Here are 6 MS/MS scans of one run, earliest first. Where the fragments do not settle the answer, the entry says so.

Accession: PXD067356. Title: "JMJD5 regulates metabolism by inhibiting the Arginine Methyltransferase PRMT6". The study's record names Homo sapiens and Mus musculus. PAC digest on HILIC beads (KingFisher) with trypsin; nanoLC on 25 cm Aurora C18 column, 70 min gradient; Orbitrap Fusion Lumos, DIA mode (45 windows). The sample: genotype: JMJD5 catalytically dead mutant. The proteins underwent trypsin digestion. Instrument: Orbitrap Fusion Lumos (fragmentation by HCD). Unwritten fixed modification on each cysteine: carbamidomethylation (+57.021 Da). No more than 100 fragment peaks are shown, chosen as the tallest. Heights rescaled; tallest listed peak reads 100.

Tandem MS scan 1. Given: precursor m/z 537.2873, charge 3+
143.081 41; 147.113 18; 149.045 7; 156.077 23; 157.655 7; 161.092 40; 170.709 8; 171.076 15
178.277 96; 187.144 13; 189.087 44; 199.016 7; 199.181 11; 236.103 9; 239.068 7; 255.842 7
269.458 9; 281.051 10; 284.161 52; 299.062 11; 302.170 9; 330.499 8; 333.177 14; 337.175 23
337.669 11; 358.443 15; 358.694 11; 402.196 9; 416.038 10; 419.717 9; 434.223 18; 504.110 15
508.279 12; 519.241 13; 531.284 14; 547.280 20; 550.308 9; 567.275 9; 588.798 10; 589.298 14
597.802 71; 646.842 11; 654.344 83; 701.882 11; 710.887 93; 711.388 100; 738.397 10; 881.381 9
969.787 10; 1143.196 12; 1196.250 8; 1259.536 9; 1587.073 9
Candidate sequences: {"STLITHQRTHTGEK as its M+1 isotope": "90%"}
Backbone bonds with an ion: 7 of 13
Annotated peaks: {"y1+": 147.113, "a2+": 161.092, "b2-H2O+": 171.076, "b2+": 189.087, "b3-H2O+": 284.161, "b3+": 302.170, "y3+": 333.177, "y4+": 434.223, "y9++": 547.280, "y10-H2O++": 588.798, "y10-H2O++ 13C": 589.298, "y10++": 597.802, "y11++": 654.344, "y12-H2O++": 701.882, "y12++": 710.887, "y12++ 13C": 711.388}

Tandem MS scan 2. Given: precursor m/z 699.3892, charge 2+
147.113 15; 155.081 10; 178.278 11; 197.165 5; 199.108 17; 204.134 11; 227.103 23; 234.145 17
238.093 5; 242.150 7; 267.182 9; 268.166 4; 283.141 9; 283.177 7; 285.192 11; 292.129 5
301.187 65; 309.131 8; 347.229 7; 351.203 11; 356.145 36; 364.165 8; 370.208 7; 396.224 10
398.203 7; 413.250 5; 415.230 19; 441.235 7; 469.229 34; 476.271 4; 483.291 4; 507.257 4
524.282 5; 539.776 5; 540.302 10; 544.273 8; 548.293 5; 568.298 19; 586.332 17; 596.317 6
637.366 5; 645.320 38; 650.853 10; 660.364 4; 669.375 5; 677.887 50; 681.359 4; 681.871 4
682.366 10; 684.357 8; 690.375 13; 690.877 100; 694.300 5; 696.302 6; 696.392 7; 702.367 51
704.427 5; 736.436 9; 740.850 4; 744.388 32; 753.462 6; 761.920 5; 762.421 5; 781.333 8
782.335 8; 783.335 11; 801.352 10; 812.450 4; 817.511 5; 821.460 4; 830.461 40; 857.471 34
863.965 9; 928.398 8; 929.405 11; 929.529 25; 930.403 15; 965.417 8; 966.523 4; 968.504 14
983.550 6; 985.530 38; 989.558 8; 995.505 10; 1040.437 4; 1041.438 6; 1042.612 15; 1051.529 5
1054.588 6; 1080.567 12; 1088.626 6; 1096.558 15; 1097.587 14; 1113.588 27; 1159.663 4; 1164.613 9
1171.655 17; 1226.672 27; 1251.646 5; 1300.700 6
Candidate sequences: {"(carb)-KLQQLVTENPGK": "90%"}
Backbone bonds with an ion: 11 of 11
Annotated peaks: {"y1+": 147.113, "internal PG": 155.081, "y2+": 204.134, "internal LQ": 242.150, "b2-H2O+": 267.182, "b2-NH3+": 268.166, "y3-H2O+": 283.177, "b2+": 285.192, "y3+": 301.187, "internal LQQ": 370.208, "b3-NH3+": 396.224, "y4-NH3+": 398.203, "b3+": 413.250, "y4+": 415.230, "internal LQQL": 483.291, "b4-NH3+": 524.282, "y5+": 544.273, "y10-H2O++": 548.293, "b5-NH3+": 637.366, "y6+": 645.320, "prec-NH3++": 690.877, "b6-NH3+": 736.436, "y7+": 744.388, "b6+": 753.462, "y8+": 857.471, "b8-NH3+": 966.523, "y9-NH3+": 968.504, "b8+": 983.550, "y9+": 985.530, "b9-NH3+": 1080.567, "y10-NH3+": 1096.558, "b9+": 1097.587, "y10+": 1113.588, "y11+": 1226.672}

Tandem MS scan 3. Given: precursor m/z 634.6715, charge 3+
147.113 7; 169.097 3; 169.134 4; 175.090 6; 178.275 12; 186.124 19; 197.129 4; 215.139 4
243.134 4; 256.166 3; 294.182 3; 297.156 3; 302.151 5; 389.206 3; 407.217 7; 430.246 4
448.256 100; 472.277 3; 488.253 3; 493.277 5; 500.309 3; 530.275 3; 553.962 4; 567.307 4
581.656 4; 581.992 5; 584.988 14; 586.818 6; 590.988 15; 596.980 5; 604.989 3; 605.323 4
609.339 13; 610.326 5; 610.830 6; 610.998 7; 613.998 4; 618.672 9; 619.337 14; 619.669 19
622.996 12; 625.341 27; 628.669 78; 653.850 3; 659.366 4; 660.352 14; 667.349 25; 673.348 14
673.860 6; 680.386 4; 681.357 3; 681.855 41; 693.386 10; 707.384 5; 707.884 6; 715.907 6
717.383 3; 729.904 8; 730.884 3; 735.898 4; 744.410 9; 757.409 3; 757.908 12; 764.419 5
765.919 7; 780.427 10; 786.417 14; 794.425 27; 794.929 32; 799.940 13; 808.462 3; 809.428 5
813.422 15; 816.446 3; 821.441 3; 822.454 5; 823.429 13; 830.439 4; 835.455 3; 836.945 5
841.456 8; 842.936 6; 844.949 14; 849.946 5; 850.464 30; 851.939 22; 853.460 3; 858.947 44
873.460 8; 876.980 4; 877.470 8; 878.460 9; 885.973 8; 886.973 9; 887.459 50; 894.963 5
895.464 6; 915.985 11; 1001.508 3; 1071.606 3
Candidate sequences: none found

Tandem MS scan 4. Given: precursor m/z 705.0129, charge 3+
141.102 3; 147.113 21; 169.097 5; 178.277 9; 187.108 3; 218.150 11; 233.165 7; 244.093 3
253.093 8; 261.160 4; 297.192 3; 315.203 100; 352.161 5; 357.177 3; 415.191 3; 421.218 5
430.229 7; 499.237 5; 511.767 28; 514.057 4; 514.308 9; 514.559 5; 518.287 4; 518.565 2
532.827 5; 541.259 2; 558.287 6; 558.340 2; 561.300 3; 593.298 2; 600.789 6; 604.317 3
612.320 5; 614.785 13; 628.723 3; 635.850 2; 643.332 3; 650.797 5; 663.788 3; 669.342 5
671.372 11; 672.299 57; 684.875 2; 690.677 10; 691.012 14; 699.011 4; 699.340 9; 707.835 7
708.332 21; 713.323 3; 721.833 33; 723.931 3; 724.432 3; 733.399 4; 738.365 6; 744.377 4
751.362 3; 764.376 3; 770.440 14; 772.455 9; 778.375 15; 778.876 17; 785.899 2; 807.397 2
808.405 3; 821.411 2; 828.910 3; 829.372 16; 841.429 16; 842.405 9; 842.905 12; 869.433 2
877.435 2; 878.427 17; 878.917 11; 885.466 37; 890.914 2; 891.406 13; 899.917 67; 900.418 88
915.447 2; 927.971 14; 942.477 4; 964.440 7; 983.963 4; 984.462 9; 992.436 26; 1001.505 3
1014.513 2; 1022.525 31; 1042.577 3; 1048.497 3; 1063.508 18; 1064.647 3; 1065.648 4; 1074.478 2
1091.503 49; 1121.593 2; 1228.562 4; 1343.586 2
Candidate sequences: {"(carb)-GNQRIGCYVHDVIQDPAK": "70%", "none of these": "30%"}
Annotated peaks: {"internal PA-CO": 141.102, "y1+": 147.113, "internal PA": 169.097, "y2+": 218.150, "internal QD": 244.093, "internal HD": 253.093, "y3-H2O+": 297.192, "y3+": 315.203, "internal VHD": 352.161, "internal IQD": 357.177, "b7++": 415.191, "y4+": 430.229, "b4+": 499.237, "y9++": 511.767, "y5-NH3+": 541.259, "y5+": 558.287, "y10++": 561.300, "b5+": 612.320, "b10++": 614.785, "b11-NH3++": 663.788, "b6+": 669.342, "y6+": 671.372, "b11++": 672.299, "prec-H2O+++": 699.011, "prec-NH3+++": 699.340, "b12-NH3++": 713.323, "b12++": 721.833, "y13++": 751.362, "y7+": 770.440, "b13++": 778.375, "b13++ 13C": 778.876, "b7+": 829.372, "b14++": 842.405, "b14++ 13C": 842.905, "y15-NH3++": 877.435, "y8+": 885.466, "b15-H2O++": 890.914, "b15-NH3++": 891.406, "b15++": 899.917, "b15++ 13C": 900.418, "a8+": 964.440, "b17++": 983.963, "b17++ 13C": 984.462, "b8+": 992.436, "y9+": 1022.525, "a9+": 1063.508, "b9-NH3+": 1074.478, "b9+": 1091.503, "y10+": 1121.593, "b10+": 1228.562, "b11+": 1343.586}

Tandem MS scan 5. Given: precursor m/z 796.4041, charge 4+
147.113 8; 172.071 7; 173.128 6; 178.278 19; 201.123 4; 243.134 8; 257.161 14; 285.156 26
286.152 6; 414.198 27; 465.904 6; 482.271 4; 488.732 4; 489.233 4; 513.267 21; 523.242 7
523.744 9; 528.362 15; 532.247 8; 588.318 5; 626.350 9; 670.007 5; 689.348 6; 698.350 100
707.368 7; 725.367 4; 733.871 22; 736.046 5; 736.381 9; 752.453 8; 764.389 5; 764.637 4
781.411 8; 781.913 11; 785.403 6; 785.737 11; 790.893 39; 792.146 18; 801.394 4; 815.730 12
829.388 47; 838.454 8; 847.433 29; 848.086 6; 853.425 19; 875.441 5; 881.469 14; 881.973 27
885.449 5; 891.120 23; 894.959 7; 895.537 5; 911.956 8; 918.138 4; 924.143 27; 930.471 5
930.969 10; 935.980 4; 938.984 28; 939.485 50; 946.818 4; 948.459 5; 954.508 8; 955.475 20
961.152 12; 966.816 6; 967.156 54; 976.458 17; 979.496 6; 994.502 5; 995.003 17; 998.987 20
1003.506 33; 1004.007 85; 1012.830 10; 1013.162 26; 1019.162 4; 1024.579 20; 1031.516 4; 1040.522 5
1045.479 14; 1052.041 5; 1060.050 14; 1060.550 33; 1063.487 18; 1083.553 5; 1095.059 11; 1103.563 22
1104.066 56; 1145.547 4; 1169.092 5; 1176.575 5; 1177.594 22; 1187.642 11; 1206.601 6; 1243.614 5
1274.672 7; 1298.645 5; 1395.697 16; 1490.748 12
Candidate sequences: {"ERPVSEMFSLEDSIIEREMMIRNLEK as its M+1 isotope": "85%", "none of these": "15%"}
Backbone bonds with an ion: 12 of 25
Annotated peaks: {"y1+": 147.113, "b5++": 285.156, "b2+": 286.152, "b4+": 482.271, "b8++": 488.732, "b8++ 13C": 489.233, "b9-H2O++": 523.242, "b9-H2O++ 13C": 523.744, "b9++": 532.247, "b6+": 698.350, "y18+++": 736.046, "y18+++ 13C": 736.381, "y12++": 781.411, "y12++ 13C": 781.913, "a7+": 801.394, "b7+": 829.388, "y14++": 881.469, "y14++ 13C": 881.973, "y15-NH3++": 930.471, "y15-NH3++ 13C": 930.969, "y15++": 938.984, "y15++ 13C": 939.485, "a8+": 948.459, "b8+": 976.458, "y16-H2O++": 994.502, "y16-H2O++ 13C": 995.003, "y16++": 1003.506, "y16++ 13C": 1004.007, "b9-H2O+": 1045.479, "y17++": 1060.050, "y17++ 13C": 1060.550, "b9+": 1063.487, "y18-NH3++": 1095.059, "y18++": 1103.563, "y18++ 13C": 1104.066, "b10+": 1176.575}

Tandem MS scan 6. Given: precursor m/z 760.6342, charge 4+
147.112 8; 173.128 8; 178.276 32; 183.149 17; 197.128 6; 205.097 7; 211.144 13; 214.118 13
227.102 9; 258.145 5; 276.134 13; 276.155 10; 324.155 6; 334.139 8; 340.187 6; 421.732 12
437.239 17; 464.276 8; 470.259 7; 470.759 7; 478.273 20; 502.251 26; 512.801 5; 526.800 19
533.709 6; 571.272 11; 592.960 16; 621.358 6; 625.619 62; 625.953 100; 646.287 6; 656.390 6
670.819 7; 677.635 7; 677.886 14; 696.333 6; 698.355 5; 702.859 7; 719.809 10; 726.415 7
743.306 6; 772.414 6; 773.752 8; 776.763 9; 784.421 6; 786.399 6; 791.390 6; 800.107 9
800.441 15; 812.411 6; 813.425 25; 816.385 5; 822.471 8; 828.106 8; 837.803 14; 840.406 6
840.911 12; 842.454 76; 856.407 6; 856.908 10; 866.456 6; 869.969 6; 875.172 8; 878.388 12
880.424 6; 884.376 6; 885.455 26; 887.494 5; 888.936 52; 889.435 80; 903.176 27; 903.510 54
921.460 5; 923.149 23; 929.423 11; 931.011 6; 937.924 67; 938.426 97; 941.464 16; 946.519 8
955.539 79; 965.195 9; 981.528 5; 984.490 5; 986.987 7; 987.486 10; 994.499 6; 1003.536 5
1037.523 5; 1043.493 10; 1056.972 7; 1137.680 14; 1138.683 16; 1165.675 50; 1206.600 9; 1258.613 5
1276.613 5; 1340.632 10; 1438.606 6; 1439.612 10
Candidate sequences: {"LRCLLADLPLPPELPGGDDLSKS(ph)PEEK": "80%", "LRCLLADLPLPPELPGGDDLS(ph)KSPEEK": "10%"}
Annotated peaks (top candidate): {"y1+": 147.112, "y2-H2O+": 258.145, "y2+": 276.155, "internal PPE": 324.155, "internal PEL": 340.187, "b7++": 421.732, "internal LPPE": 437.239, "b8++": 478.273, "y4+": 502.251, "b9++": 526.800, "y5-H3PO4+": 571.272, "y17+++": 625.619, "y17+++ 13C": 625.953, "b5+": 656.390, "y13-H3PO4++": 670.819, "y13++": 719.809, "y7-H3PO4+": 786.399, "y16-H3PO4++": 840.406, "y16-H3PO4++ 13C": 840.911, "b7+": 842.454, "y7+": 884.376, "y17-H3PO4++": 888.936, "y17-H3PO4++ 13C": 889.435, "y17++": 937.924, "y17++ 13C": 938.426, "b8+": 955.539, "a10+": 1137.680, "a10+ 13C": 1138.683, "b10+": 1165.675, "y13-H3PO4+": 1340.632, "y13+": 1438.606, "y13+ 13C": 1439.612}